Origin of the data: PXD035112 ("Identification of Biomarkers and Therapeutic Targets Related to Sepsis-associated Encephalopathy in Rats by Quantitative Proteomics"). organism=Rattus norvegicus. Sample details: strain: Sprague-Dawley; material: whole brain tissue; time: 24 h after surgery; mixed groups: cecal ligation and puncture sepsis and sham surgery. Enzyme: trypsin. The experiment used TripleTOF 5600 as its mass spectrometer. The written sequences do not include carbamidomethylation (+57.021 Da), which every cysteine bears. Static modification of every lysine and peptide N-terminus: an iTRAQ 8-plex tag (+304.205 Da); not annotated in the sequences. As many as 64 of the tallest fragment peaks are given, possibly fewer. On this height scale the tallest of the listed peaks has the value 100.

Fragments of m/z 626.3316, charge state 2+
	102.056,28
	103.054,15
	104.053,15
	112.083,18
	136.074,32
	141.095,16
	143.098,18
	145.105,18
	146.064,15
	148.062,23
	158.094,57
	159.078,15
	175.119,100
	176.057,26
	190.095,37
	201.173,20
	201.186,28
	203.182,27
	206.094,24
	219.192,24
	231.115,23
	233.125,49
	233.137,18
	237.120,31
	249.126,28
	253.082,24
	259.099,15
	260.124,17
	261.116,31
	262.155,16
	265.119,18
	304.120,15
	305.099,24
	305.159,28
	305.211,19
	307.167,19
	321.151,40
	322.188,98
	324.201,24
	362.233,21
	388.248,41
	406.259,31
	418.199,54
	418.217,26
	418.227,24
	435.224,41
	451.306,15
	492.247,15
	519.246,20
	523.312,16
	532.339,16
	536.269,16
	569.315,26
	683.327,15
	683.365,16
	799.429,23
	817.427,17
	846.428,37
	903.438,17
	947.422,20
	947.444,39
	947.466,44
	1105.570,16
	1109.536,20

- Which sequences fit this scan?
  TYFTPYR, probability 95%

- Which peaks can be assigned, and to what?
  136.074 (immonium Y), 158.094 (y1-NH3), 175.119 (y1), 305.211 (cleaved tag), 321.151 (y2-NH3), 406.259 (b1), 519.246 (y4-NH3), 569.315 (b2), 799.429 (b4-H2O), 817.427 (b4), 846.428 (y6)

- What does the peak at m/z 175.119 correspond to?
  At m/z 175.119: y1, corresponding to the last residue (R), charge 1+.

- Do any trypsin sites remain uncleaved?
  No missed cleavages.